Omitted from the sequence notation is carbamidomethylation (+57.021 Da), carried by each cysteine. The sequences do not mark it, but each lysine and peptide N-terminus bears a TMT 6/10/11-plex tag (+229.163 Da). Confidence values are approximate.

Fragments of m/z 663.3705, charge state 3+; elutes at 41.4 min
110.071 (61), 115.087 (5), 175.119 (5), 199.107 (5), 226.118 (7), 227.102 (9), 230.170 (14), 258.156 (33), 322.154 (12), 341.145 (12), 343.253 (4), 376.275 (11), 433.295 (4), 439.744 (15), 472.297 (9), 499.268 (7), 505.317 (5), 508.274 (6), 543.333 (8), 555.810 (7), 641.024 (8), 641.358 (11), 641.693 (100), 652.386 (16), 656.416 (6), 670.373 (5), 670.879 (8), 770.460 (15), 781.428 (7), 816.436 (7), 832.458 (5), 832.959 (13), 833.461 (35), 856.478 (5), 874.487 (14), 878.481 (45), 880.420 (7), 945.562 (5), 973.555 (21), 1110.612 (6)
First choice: IEPFGTVHPEFEK - 99%
Error: +3.8 ppm | Share of listed intensity explained: 47% | Backbone bonds with an ion: 9 of 12 | Order not shown by the fragments: P3-T6
Annotated peaks:
110.071 61 H immonium
115.087 5 n/a
175.119 5 n/a
199.107 5 EP-CO internal
226.118 7 n/a
227.102 9 EP internal
230.170 14 intact tag
258.156 33 n/a
322.154 12 n/a
341.145 12 n/a
343.253 4 b1
376.275 11 y1
433.295 4 n/a
439.744 15 y5++
472.297 9 b2
499.268 7 y6-H2O++
505.317 5 y2
508.274 6 y6++
543.333 8 n/a
555.810 7 b8++
641.024 8 n/a
641.358 11 n/a
641.693 100 n/a
652.386 16 y3
656.416 6 n/a
670.373 5 n/a
670.879 8 n/a
770.460 15 n/a
781.428 7 y4
816.436 7 n/a
832.458 5 n/a
832.959 13 n/a
833.461 35 n/a
856.478 5 b6-H2O
874.487 14 b6
878.481 45 y5
880.420 7 n/a
945.562 5 a7
973.555 21 b7
1110.612 6 b8

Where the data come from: Material from Oceanidesulfovibrio marinus was analysed. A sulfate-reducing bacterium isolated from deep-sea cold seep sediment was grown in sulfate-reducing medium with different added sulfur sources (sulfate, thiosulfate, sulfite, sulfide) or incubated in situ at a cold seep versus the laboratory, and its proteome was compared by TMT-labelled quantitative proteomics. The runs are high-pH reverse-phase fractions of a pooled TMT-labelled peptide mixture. Conditions of this sample: run type: fraction series; strain: CS1; material: cells. Proteins were proteolysed with trypsin. Fragmentation: HCD; instrument: Q Exactive Plus.